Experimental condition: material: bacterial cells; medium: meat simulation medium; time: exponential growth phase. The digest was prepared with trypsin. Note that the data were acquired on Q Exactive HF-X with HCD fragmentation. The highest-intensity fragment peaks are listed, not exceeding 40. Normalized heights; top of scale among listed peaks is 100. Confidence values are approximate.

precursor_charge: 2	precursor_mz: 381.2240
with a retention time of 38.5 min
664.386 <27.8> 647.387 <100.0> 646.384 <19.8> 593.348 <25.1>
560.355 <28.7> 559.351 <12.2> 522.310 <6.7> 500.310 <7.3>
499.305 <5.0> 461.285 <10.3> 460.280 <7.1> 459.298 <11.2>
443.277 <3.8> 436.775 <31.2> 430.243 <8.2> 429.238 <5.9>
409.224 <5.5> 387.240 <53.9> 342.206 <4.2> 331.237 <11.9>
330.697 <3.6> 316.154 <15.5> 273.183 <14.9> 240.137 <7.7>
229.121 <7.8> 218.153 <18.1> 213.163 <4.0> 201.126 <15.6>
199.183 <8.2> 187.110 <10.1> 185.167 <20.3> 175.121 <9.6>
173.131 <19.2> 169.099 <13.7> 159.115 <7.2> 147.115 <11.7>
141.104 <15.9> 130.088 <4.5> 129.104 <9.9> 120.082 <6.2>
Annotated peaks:
y1 +R 175.121
y3 +FS 409.224
y4 +L 522.310
y5 +A 593.348
y6 +A 664.386
b2 +PA 169.099
b3 +A 240.137
a2 141.104
immonium F 120.082
Proposed sequence: PAALFSR (high)
PTMs: none
Monoisotopic mass: 760.4232 Da
Precursor mass error: +13.5 ppm
Bond coverage: 5 of 6
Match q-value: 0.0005
Neutral mass: 760.433 Da
Order taken from the database: F5-S6